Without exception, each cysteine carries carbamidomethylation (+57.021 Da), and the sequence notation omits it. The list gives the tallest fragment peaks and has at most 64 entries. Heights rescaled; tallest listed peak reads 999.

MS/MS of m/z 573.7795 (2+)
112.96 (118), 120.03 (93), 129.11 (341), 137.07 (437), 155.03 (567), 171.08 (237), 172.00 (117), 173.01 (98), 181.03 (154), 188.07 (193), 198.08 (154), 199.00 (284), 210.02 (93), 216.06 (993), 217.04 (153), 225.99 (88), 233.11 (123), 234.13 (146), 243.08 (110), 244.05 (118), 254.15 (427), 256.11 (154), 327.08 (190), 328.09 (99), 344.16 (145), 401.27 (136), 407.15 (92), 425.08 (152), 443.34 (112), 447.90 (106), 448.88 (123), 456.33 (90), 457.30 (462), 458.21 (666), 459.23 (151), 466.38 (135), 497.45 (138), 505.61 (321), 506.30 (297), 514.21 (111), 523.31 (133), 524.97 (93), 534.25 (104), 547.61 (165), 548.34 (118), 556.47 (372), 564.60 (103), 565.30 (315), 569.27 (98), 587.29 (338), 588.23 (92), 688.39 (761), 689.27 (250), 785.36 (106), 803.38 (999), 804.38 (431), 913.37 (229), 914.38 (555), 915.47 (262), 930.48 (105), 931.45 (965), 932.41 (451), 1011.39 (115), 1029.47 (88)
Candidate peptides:
* TNQDTEGFVK(+8)	99%
Modified residues: a heavy SILAC label on K10 | Intensity explained: 57% | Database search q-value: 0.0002 | From protein: Dihydrolipoyl dehydrogenase, mitochondrial (LPD1, P09624) | Organism: Saccharomyces cerevisiae | Residues whose order the peaks leave open: none
Peak labels:
112.96 118 ?
120.03 93 Imm-F
129.11 341 ?
137.07 437 y1-18
155.03 567 y1
171.08 237 ?
172.00 117 ?
173.01 98 ?
181.03 154 ?
188.07 193 a2
198.08 154 b2-18
199.00 284 b2-17
210.02 93 ?
216.06 993 b2
217.04 153 ?
225.99 88 ?
233.11 123 ?
234.13 146 ?
243.08 110 ?
244.05 118 ?
254.15 427 y2
256.11 154 ?
327.08 190 b3-17
328.09 99 ?
344.16 145 b3
401.27 136 y3
407.15 92 ?
425.08 152 ?
443.34 112 ?
447.90 106 ?
448.88 123 ?
456.33 90 ?
457.30 462 ?
458.21 666 y4
459.23 151 ?
466.38 135 y8^2
497.45 138 ?
505.61 321 ?
506.30 297 ?
514.21 111 ?
523.31 133 y9^2
524.97 93 ?
534.25 104 ?
547.61 165 ?
548.34 118 ?
556.47 372 ?
564.60 103 precursor-18^2
565.30 315 ?
569.27 98 y5-18
587.29 338 y5
588.23 92 y5 isotope
688.39 761 y6
689.27 250 ?
785.36 106 y7-18
803.38 999 y7
804.38 431 y7 isotope
913.37 229 y8-18
914.38 555 ?
915.47 262 ?
930.48 105 ?
931.45 965 y8
932.41 451 y8 isotope
1011.39 115 ?
1029.47 88 ?

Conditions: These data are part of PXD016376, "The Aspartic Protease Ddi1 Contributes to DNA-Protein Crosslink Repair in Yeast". The material is from Saccharomyces cerevisiae. The sample: material: chromatin fraction. The peptides result from digestion with trypsin. Fragment spectra were generated by HCD and measured on Orbitrap Fusion. MS2 resolution: low (0.5 m/z tolerance).